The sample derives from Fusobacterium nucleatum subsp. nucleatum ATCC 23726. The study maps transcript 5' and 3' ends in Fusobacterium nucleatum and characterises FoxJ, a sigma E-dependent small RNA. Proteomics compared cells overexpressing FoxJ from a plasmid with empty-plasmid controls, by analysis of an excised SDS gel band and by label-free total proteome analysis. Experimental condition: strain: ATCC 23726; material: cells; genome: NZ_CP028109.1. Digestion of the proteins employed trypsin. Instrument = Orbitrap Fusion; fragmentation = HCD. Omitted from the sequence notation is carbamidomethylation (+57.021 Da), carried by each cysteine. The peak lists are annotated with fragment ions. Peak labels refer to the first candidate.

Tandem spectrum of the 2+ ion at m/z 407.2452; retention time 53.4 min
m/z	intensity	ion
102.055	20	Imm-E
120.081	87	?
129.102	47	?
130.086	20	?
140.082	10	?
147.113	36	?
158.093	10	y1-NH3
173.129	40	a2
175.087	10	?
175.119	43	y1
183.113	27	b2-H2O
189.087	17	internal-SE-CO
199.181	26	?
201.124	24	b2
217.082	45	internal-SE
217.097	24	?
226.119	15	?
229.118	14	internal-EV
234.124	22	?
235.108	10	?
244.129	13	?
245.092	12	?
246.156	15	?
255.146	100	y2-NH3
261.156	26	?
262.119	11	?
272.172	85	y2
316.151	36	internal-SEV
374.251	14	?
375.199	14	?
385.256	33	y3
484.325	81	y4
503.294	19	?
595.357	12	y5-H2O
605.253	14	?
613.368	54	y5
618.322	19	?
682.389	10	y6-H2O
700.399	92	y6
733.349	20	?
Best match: LSEVIPR (confidence 99%)
Elemental formula: C36H64N10O11
Calculated mass: 812.4756 Da
Share of listed intensity explained: 61%
Taxon: Fusobacterium nucleatum
Order not shown by the fragments: none